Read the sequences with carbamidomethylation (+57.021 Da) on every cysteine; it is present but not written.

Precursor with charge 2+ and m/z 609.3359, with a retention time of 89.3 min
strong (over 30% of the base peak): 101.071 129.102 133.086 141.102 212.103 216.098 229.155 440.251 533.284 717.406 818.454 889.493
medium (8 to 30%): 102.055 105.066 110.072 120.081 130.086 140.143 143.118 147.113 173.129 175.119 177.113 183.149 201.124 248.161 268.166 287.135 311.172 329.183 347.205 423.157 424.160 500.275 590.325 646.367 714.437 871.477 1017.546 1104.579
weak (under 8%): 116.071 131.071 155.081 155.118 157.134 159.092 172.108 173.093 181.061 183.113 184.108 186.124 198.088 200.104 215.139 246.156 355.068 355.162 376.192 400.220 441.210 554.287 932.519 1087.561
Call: ISQATAIWTAR (99%)
PTMs: none
Precursor error: +0.7 ppm
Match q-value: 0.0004
From protein: Carboxypeptidase A4 (CPA4, Q9UI42)
Location: 186-196
Residues whose order the peaks leave open: none
Identified fragments:
101.071,immonium Q
159.092,immonium W
173.129,a_2
175.119,y_1
183.113,b_2-H2O
201.124,b_2
246.156,y_2
287.135,int SQA
311.172,b_3-H2O
329.183,b_3
347.205,y_3
400.220,b_4
500.275,y_9-H2O++
533.284,y_4
646.367,y_5
717.406,y_6
818.454,y_7
871.477,b_8
889.493,y_8
1017.546,y_9
1087.561,y_10-NH3
1104.579,y_10

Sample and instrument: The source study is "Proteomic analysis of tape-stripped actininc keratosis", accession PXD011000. The sample was sourced from Homo sapiens. Sample details: material: skin stratum corneum (tape strip); clinical group: normal skin. Proteins were proteolysed with trypsin. Measured on Q Exactive (HCD).